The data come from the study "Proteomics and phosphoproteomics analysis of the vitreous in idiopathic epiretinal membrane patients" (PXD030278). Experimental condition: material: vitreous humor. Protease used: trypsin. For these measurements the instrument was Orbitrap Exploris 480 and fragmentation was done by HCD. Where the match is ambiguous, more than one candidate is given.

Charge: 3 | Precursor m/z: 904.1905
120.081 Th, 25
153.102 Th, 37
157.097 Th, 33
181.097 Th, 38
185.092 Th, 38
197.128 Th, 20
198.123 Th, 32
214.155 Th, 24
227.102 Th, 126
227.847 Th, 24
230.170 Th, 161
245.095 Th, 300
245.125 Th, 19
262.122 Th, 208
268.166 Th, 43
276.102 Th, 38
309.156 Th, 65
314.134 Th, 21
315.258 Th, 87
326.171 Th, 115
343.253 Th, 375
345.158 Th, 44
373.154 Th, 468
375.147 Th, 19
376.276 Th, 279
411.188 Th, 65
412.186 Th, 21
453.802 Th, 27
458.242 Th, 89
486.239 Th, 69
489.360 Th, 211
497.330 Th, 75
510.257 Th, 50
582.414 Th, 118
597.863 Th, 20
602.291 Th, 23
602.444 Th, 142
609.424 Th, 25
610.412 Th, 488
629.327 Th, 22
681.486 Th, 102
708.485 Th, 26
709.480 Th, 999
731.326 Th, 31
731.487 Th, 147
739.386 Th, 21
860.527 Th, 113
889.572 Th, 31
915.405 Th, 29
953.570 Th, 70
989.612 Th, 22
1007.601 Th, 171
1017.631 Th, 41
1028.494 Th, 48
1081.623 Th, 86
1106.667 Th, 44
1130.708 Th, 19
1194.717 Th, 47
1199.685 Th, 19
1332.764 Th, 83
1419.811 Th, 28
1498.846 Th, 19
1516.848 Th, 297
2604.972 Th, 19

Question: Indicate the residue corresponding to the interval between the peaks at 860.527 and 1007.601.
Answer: A residue mass of 147.068, that of phenylalanine (F), matches the observed gap of 147.074.

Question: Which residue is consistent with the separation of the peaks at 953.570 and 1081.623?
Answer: The difference is 128.053, which corresponds to glutamine (Q), residue mass 128.059.

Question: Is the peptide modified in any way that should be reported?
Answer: Yes. Modification(s): a TMT 6/10/11-plex tag on the N-terminus, oxidation on M7 and a TMT 6/10/11-plex tag on K20.

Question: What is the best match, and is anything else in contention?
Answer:
1) [+229.1629]-IPGIVPM[+15.9949]QIPSPEVFEELIK[+229.1629]: confident, 99%

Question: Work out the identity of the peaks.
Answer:
mz,ion
376.276,y1
489.360,y2
602.444,y3
731.487,y4
860.527,y5
1007.601,y6
1106.667,y7
1332.764,y9
1516.848,y11
343.253,b1
497.330,b3
610.412,b4
709.480,b5
953.570,b7
1081.623,b8
1194.717,b9
1498.846,y11-H2O
889.572,b7-CH4SO
1017.631,b8-CH4SO
1130.708,b9-CH4SO
315.258,a1
582.414,a4
681.486,a5
157.097,internal PS-CO
185.092,internal PS
197.128,internal VP
227.102,internal PE
245.095,internal PM[+15.9949]
268.166,internal PGI
276.102,internal M[+15.9949]Q
314.134,internal SPE
326.171,internal PEV
373.154,internal PM[+15.9949]Q
411.188,internal PSPE
486.239,internal PM[+15.9949]QI
510.257,internal PSPEV
731.326,internal PEVFEE
120.081,Imm-F
230.170,whole tag

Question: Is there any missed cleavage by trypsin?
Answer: Missed sites: 0.

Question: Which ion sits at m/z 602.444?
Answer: Peak at m/z 602.444, assigned y3: the last 3 residues (LIK), charge 1+.

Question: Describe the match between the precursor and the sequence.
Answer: The error is +2.4 ppm, given a calculated m/z of 904.1884.

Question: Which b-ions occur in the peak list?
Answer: b1, b3, b4, b5, b7, b8 and b9.